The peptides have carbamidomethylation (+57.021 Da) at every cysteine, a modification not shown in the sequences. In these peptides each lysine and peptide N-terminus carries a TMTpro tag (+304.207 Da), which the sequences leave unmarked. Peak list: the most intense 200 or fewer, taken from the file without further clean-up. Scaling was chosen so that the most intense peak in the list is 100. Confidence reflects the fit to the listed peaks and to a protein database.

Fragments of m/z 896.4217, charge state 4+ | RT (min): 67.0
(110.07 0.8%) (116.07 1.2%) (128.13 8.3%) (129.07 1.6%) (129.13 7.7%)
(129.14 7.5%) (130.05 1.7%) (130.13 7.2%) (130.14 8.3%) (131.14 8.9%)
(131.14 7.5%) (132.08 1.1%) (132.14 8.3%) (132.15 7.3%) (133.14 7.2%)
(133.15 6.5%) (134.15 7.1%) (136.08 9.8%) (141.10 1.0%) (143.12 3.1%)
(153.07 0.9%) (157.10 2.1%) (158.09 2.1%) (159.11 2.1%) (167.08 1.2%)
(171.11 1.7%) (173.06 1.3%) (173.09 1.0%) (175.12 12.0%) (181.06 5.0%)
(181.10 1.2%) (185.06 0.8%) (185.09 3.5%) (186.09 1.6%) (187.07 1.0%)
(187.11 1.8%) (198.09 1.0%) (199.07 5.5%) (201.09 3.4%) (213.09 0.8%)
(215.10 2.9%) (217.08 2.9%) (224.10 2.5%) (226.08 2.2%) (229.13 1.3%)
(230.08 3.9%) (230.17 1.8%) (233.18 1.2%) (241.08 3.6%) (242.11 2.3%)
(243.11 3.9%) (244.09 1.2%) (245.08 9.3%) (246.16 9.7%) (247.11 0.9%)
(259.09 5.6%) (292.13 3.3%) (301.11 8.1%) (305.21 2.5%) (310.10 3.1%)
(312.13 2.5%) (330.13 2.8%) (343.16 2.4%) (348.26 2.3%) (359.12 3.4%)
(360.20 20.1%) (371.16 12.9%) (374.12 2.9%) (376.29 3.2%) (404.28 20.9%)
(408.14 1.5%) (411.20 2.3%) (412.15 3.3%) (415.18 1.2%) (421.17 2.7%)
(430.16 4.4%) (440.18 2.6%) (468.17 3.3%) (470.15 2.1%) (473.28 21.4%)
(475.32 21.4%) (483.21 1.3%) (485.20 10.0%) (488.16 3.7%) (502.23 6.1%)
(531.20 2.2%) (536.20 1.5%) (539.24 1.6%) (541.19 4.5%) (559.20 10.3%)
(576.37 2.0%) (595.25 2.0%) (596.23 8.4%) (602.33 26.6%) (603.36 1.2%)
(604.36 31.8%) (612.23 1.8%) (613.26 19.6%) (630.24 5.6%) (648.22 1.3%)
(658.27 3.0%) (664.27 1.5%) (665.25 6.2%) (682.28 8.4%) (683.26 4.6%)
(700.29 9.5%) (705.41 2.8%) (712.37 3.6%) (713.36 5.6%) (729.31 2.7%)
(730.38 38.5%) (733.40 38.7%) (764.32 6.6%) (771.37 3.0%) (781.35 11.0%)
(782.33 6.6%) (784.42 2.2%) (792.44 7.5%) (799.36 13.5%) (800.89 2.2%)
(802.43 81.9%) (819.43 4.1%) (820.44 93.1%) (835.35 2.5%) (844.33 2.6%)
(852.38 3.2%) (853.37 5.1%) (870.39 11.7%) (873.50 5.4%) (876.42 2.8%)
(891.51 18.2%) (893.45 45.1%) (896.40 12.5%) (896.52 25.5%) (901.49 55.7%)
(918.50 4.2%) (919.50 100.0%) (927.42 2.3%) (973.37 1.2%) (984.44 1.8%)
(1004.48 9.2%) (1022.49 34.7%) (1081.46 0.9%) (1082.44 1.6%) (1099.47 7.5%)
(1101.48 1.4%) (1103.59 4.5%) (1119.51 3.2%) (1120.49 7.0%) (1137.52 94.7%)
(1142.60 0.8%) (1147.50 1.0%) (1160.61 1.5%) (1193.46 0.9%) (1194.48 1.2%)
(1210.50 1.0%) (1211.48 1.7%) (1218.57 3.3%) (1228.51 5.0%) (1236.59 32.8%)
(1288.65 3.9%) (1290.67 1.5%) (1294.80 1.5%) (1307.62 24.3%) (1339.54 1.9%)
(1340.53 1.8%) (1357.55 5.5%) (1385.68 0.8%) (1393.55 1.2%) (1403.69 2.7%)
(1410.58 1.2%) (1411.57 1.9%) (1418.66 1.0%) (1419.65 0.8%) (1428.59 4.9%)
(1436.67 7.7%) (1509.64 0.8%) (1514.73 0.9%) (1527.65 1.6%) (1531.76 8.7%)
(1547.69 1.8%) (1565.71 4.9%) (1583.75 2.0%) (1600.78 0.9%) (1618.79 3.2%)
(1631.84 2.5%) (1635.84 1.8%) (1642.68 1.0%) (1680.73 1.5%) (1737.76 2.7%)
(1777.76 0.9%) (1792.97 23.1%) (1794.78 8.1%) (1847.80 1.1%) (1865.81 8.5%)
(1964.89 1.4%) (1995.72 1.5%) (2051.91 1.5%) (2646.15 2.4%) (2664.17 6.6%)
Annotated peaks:
| m/z | ion |
|---|---|
| 175.12 | y1 +R |
| 246.16 | y2 +A |
| 360.20 | y3 +N |
| 473.28 | y4 +L |
| 602.33 | y5 +E |
| 730.38 | y6 +Q |
| 893.45 | y7 +Y |
| 1022.49 | y8 +E |
| 1137.52 | y9 +D |
| 1236.59 | y10 +V |
| 1307.62 | y11 +A |
| 1436.67 | y12 +E |
| 1565.71 | y13 +E |
| 1680.73 | y14 +D |
| 1737.76 | y15 +G |
| 1794.78 | y16 +G |
| 1865.81 | y17 +A |
| 1964.89 | y18 +V |
| 2051.91 | y19 +S |
| 2664.17 | y25 |
| 404.28 | b1 +V |
| 475.32 | b2 +A |
| 604.36 | b3 +E |
| 733.40 | b4 +E |
| 820.44 | b5 +S |
| 919.50 | b6 +V |
| 1103.59 | b8 +PS |
| 1160.61 | b9 +G |
| 1403.69 | b11 +EN |
| 1531.76 | b12 +Q |
| 1618.79 | b13 +S |
| 158.09 | y1-NH3 |
| 229.13 | y2-NH3 |
| 712.37 | y6-H2O |
| 713.36 | y6-NH3 |
| 876.42 | y7-NH3 |
| 1004.48 | y8-H2O |
| 1119.51 | y9-H2O |
| 1120.49 | y9-NH3 |
| 1218.57 | y10-H2O |
| 1418.66 | y12-H2O |
| 1547.69 | y13-H2O |
| 1777.76 | y16-NH3 |
| 1847.80 | y17-H2O |
| 2646.15 | y25-H2O |
| 802.43 | b5-H2O |
| 901.49 | b6-H2O |
| 1142.60 | b9-H2O |
| 1385.68 | b11-H2O |
| 1514.73 | b12-NH3 |
| 1600.78 | b13-H2O |
| 376.29 | a1 |
| 576.37 | a3 |
| 705.41 | a4 |
| 792.44 | a5 |
| 891.51 | a6 |
| 129.07 | internal AG |
| 143.12 | internal VA-CO |
| 157.10 | internal PS-CO |
| 159.11 | internal SV-CO |
| 167.08 | internal PS-H2O |
| 171.11 | internal VA |
| 173.06 | internal GD |
| 173.09 | internal AE-CO |
| 185.09 | internal PS |
| 186.09 | internal NA |
| 187.07 | internal GE |
| 187.11 | internal SV |
| 199.07 | internal ES-H2O |
| 201.09 | internal AE |
| 215.10 | internal VD |
| 217.08 | internal ES |
| 224.10 | internal PSG-H2O |
| 226.08 | internal EN-H2O |
| 230.08 | internal GGD |
| 241.08 | internal EE-H2O |
| 242.11 | internal PSG |
| 243.11 | internal NQ |
| 244.09 | internal EN |
| 245.08 | internal DE |
| 259.09 | internal EE |
| 292.13 | internal YQ |
| 301.11 | internal GEN |
| 359.12 | internal GGDE |
| 371.16 | internal PSGE |
| 374.12 | internal DEE |
| 408.14 | internal DEY |
| 415.18 | internal EAVD |
| 485.20 | internal PSGEN |
| 536.20 | internal DEYQ |
| 613.26 | internal PSGENQ |
| 136.08 | imm(Y) |
| 305.21 | cleaved tag |
| 128.13 | tag reporter |
| 129.13 | tag reporter |
| 129.14 | tag reporter |
| 130.13 | tag reporter |
| 130.14 | tag reporter |
| 131.14 | tag reporter |
| 131.14 | tag reporter |
| 132.14 | tag reporter |
| 132.15 | tag reporter |
| 133.14 | tag reporter |
| 133.15 | tag reporter |
| 134.15 | tag reporter |
Putative peptide: VAEESVPSGENQSVAGGDEEAVDEYQELNAR 99%
Elemental formula: C142[13C]7H233N39[15N]2O61
Calculated monoisotopic mass: 3581.6566 Da
Precursor error: +0.3 ppm
Explained intensity: 77%
Protein: Exocyst complex component 1 (Exoc1, A0A8I5ZLJ5)
Location: 143-173
Organism: Rattus norvegicus
Precursor neutral mass: 3581.658 Da
Order not shown by the fragments: P7-S8, E10-N11

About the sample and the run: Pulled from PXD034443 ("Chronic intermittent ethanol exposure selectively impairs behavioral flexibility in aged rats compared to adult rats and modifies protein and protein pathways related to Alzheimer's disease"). The sample comes from Rattus norvegicus. Digestion of the proteins employed trypsin. Which instrument? Q Exactive HF.